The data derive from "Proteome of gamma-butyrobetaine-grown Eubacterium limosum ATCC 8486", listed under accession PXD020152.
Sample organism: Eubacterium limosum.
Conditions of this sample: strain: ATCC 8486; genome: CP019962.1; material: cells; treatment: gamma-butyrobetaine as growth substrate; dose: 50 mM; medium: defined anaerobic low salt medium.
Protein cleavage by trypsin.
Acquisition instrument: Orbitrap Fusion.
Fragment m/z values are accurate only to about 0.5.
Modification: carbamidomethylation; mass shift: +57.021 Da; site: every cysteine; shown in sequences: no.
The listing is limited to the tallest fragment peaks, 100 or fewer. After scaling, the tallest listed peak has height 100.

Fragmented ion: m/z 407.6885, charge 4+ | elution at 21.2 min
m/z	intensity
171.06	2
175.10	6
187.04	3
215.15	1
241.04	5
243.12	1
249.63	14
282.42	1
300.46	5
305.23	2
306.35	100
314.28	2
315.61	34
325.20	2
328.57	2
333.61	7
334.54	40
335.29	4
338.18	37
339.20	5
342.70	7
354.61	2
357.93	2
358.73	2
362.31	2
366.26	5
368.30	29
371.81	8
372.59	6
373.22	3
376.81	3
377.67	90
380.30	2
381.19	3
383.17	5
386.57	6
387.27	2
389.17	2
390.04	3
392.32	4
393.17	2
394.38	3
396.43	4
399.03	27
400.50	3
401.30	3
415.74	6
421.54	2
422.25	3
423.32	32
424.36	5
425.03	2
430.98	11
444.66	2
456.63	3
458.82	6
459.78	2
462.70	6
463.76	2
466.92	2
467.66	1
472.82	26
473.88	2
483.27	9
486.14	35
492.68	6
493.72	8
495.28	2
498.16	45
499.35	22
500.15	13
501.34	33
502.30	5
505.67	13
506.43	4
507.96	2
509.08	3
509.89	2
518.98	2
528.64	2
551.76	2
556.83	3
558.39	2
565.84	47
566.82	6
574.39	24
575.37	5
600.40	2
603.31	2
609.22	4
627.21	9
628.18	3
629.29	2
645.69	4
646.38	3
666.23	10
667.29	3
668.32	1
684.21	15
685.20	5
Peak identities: y1 +R at 175.10; y2 +Y at 338.18; y3 +C at 498.16; y3^2 at 249.63; y4 +E at 627.21; y5 +G at 684.21; y12^3 at 505.67; b7^2 at 423.32; b8^2 +V at 472.82; b8^3 at 315.61; b9^2 +G at 501.34; b9^3 at 334.54; b10^2 +E at 565.84; b10^3 at 377.67; b11^3 +C at 430.98; y5-H2O at 666.23; y4+i at 628.18; y5+i at 685.20
Best candidate: IEDHVHNVGECYR
Match confidence: confident, 99%
Mods: only the fixed ones; Mass error: +2.5 ppm; Intensity explained: 48%; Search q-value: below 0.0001; Source protein: Valine--tRNA ligase (valS, A0A6N3GAX4); Residues: 337-349; Protein's organism: Eubacterium limosum; Observed mass: 1626.725 Da; Residues whose order the peaks leave open: E2-N7